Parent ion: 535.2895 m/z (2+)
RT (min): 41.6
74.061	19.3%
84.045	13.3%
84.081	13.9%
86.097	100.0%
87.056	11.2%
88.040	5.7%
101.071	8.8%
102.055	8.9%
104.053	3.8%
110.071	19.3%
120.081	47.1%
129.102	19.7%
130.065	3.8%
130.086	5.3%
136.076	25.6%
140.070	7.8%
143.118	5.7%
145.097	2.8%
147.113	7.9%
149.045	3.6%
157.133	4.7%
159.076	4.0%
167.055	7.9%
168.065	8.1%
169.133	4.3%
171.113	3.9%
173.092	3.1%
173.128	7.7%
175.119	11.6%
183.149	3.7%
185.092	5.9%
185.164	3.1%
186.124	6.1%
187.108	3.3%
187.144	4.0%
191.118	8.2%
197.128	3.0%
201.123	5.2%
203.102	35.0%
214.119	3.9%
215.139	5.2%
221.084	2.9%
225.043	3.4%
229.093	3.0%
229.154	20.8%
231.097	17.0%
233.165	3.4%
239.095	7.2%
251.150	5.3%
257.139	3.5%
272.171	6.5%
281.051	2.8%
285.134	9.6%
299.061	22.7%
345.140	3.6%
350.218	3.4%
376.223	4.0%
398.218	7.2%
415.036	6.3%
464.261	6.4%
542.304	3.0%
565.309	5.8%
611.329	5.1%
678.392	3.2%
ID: TENVIHFPL
Confidence in the match: 95%
Modified residues: none
Molecular formula: C50H76N12O14
Theoretical neutral mass: 1068.5604 Da
Precursor mass error: +3.8 ppm
Cleavages seen: 4 of 8
Protein's organism: Aliivibrio salmonicida
Measured neutral mass: 1068.564 Da
Order not shown by the fragments: T1-E2, V4-H6, P8-L9
Explained peaks: 74.061 = a_1 | 84.045 = E-H2O immonium | 86.097 = L/I immonium | 87.056 = N immonium | 102.055 = E immonium | 110.071 = H immonium | 120.081 = F immonium | 186.124 = NV-CO internal | 203.102 = a_2 | 214.119 = NV internal | 229.154 = y_2 | 231.097 = b_2 | 251.150 = IH internal | 257.139 = HF-CO internal | 285.134 = HF internal | 345.140 = b_3 | 350.218 = VIH internal | 376.223 = y_3 | 398.218 = IHF internal | 464.261 = NVIH internal

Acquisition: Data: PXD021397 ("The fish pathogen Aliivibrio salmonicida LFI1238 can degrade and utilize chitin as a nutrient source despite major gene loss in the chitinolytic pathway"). Sample origin: Aliivibrio salmonicida LFI1238. Sample details: strain: LFI1238; medium: minimal medium with 1% beta-chitin as sole carbon source; time: mid-exponential phase. Protease for the digest: trypsin. Acquisition details: instrument Q Exactive, fragmentation HCD.